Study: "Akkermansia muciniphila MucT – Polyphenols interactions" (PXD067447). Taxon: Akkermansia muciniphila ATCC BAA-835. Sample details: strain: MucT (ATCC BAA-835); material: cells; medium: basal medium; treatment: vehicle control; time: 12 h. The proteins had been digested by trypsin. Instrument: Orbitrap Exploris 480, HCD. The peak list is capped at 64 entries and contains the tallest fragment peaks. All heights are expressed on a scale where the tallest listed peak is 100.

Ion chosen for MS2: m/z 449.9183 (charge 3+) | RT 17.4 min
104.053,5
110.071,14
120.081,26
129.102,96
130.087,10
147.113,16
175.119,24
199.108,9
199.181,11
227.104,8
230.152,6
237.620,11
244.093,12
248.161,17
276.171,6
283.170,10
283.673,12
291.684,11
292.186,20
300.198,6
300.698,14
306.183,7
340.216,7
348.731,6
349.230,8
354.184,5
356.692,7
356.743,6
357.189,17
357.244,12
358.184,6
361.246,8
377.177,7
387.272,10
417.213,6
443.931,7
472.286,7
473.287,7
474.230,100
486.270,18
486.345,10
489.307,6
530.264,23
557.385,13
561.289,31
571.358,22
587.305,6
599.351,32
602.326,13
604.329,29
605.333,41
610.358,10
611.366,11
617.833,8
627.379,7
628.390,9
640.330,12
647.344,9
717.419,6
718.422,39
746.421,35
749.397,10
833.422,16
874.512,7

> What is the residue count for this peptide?
Residue count: 11.

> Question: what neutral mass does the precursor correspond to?
M = (m/z − 1.00728) × 3 = 1346.733 Da.

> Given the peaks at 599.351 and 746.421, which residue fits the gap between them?
Taking the difference yields 147.070, in agreement with phenylalanine (F), residue mass 147.068.

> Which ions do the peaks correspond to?
  175.12 y1+ +R
  377.18 y3+ +SD
  474.23 y4+ +P
  237.62 y4++
  602.33 y5+ +K
  749.40 y6+ +F
  486.27 b4+
  599.35 b5+ +I
  746.42 b6+ +F
  874.51 b7+ +K
  571.36 a5+
  718.42 a6+
  120.08 imm F

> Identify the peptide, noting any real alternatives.
#1 REISIFKPSDR (0.99)
Apparently also in the isolation window: KKEQLIDQLTK/3 at m/z 448.60, with y1+ 147.11, y2+ 248.16, y3+ 361.25, y4+ 489.31, y5+ 604.33, b5+ 627.38, y6+ 717.42